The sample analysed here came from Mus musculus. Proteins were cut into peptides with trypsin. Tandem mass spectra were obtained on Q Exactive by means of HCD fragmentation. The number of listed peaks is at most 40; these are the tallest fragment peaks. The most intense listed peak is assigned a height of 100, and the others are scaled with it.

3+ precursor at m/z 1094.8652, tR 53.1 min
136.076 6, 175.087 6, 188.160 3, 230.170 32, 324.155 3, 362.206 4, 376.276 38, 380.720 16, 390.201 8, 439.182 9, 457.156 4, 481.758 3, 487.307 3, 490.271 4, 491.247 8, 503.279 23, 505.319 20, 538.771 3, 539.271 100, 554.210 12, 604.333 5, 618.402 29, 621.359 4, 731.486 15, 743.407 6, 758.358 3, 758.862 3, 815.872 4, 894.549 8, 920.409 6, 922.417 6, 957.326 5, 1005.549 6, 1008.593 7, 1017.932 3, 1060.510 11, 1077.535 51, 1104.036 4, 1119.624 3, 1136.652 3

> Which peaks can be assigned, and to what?
376.28 y1 | 505.32 y2 | 618.40 y3 | 731.49 y4 | 894.55 y5 | 1008.59 y6 | 1136.65 y7 | 390.20 b1 | 491.25 b2 | 604.33 b3 | 380.72 b4^2 | 481.76 b5^2 | 1077.54 b6 | 539.27 b6^2 | 758.36 b10^2 | 815.87 b11^2 | 487.31 y2-H2O | 1119.62 y7-NH3 | 743.41 b4-NH3 | 1060.51 b6-NH3 | 362.21 a1 | 324.16 PPE internal | 439.18 DPPE internal | 457.16 PEDD internal | 554.21 PPEDD internal | 136.08 imm Y | 230.17 tag ion | 758.86 b10^2 iso1

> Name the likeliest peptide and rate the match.
[+229.1629]-C[+57.0215]TIRW[+15.9949]DPPEDDGGC[+57.0215]EIQNYILEK[+229.1629] - 0.90

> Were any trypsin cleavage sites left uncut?
1 missed: after R4.

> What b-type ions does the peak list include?
b1, b2, b3, b4, b5, b6, b10 and b11.

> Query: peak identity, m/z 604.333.
The ion at m/z 604.333 is b3, corresponding to the first 3 residues (CTI), charge 1+.

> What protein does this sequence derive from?
Titin (Ttn, A2ASS6), residues 20102 to 20124.